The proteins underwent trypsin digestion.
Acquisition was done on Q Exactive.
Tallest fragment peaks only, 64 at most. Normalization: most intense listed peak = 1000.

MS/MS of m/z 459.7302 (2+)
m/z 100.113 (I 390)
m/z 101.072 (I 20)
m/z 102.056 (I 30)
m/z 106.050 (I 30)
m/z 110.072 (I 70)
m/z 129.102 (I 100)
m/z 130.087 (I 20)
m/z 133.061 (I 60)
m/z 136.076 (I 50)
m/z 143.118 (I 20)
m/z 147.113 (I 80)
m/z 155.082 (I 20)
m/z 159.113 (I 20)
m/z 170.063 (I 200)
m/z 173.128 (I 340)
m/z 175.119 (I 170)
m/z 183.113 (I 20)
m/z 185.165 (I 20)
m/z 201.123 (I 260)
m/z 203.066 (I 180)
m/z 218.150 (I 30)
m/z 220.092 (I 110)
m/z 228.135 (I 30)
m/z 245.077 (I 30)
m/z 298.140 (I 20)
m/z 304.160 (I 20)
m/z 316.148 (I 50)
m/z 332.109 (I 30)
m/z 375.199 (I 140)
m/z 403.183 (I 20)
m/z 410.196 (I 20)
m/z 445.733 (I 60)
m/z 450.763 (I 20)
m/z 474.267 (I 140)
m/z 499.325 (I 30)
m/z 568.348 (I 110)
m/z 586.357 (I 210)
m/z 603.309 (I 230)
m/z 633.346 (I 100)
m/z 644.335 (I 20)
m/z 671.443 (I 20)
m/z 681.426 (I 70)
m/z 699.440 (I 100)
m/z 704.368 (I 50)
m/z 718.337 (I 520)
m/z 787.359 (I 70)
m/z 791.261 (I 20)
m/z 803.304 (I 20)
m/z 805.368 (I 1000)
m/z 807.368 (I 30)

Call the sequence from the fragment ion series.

Precursor m/z = 459.7302, charge = 2+, neutral mass = 917.446 Da.

Reading from the C-terminal end, the y series starts at water plus a proton (19.018):
y1 175.119: +156.101 = R
y2 304.160: +129.041 = E
y3 375.199: +71.039 = A
y4 474.267: +99.068 = V
y5 603.309: +129.042 = E
y6 718.337: +115.028 = D
y7 805.368: +87.031 = S
What is left from the last y ion to MH+: 113.09 = L/I

b-ion ladder, read starting at the N-terminus, from a single proton (1.007):
b2 201.123: +200.116 = a gap that may be L/I + S, or T + V (this step gives no order)
b3 316.148: +115.025 = D

ISDEVAER, calculated mass 917.445 Da, is the peptide that was matched. The masses do not tell L from I, so that choice is not read from the ladders.

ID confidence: 99%
Identified fragments: 102.06 (immonium E); 173.13 (a2+); 175.12 (y1+); 183.11 (b2-H2O+); 201.12 (b2+); 203.07 (int(SD)); 245.08 (int(DE)); 298.14 (b3-H2O+); 304.16 (y2+); 316.15 (b3+); 332.11 (int(SDE)); 375.20 (y3+); 403.18 (y7++); 474.27 (y4+); 603.31 (y5+); 718.34 (y6+); 787.36 (y7-H2O+); 805.37 (y7+)